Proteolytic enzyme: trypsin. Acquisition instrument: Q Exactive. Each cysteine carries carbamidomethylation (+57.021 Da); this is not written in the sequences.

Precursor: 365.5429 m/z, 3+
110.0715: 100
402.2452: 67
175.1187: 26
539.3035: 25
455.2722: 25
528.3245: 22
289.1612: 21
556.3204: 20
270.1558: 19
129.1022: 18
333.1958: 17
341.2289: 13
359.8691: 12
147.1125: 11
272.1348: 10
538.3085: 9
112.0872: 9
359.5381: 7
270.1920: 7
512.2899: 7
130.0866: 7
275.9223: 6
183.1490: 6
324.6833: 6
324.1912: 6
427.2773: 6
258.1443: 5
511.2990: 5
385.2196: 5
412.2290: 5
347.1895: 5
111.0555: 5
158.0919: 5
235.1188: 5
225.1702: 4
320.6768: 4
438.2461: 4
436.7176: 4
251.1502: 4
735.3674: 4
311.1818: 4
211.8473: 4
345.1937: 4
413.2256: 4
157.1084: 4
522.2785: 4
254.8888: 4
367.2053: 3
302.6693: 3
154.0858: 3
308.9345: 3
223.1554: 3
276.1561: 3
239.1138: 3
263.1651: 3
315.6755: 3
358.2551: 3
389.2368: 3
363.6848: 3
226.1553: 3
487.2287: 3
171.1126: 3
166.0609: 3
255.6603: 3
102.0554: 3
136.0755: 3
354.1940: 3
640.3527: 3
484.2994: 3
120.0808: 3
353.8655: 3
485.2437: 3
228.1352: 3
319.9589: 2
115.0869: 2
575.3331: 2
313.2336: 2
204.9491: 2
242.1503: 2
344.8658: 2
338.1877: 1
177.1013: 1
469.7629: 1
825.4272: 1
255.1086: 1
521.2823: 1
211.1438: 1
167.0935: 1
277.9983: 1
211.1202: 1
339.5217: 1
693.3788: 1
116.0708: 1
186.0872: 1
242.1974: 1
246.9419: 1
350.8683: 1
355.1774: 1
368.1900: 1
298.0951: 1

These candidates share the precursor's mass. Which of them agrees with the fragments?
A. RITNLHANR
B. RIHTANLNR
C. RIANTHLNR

Candidate C. Ion types: b and y; matched: 6 for A, 9 for B and 15 for C.

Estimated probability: 99%
Assignments:
110.0715	imm H
112.0872	imm R-NH3
157.1084	y(1)-H2O
158.0919	y(1)-NH3
175.1187	y(1)
186.0872	int. AN
211.1202	int. TH-CO
223.1554	int. HL-CO
228.1352	int. LN
239.1138	int. TH
242.1974	a(2)
251.1502	int. HL
270.1558	y(4)++
270.1920	b(2)
272.1348	y(2)-NH3
289.1612	y(2)
313.2336	a(3)
320.6768	y(5)++
338.1877	b(6)-H2O++
341.2289	b(3)
347.1895	b(6)++
359.5381	p-H2O+++
359.8691	p-NH3+++
385.2196	y(3)-NH3
402.2452	y(3)
427.2773	a(4)
438.2461	b(4)-NH3
455.2722	b(4)
469.7629	y(8)++
522.2785	y(4)-NH3
528.3245	a(5)
538.3085	b(5)-H2O
539.3035	y(4)
556.3204	b(5)
640.3527	y(5)
693.3788	b(6)
825.4272	y(7)